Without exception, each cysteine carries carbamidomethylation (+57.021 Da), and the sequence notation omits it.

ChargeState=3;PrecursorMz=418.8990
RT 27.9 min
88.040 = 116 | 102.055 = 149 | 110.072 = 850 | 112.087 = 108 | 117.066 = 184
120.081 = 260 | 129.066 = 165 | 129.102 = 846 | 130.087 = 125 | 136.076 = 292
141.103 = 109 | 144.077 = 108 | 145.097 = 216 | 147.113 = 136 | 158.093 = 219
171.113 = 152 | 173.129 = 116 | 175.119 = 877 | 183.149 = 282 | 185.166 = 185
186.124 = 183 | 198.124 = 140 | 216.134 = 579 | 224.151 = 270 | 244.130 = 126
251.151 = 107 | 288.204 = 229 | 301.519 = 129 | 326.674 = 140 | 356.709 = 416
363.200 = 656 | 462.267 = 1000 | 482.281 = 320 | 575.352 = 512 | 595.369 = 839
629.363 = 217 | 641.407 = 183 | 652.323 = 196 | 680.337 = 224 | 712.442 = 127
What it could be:
1) DGKLEHLVSTR (confidence 99%)
Calculated mass: 1253.6728 Da
Precursor mass error: +1.9 ppm
Matched intensity: 45%
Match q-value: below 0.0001
Observed mass: 1253.675 Da
Stretches of unproven order: D1-E5, S9-T10
Interpreted peaks: 175.119 y1, 363.200 y3, 462.267 y4, 575.352 y5, 356.709 y6²⁺, 680.337 b6, 158.093 y1-NH3, 88.040 a1, 186.124 internal GK, 251.151 internal HL, 102.055 E immonium, 110.072 H immonium, 112.087 R-NH3 immonium

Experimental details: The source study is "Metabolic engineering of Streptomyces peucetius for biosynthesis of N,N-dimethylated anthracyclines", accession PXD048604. The sample was obtained from Streptomyces peucetius subsp. caesius. Cleavage enzyme: trypsin. Note that the data were acquired on Q Exactive HF with HCD fragmentation.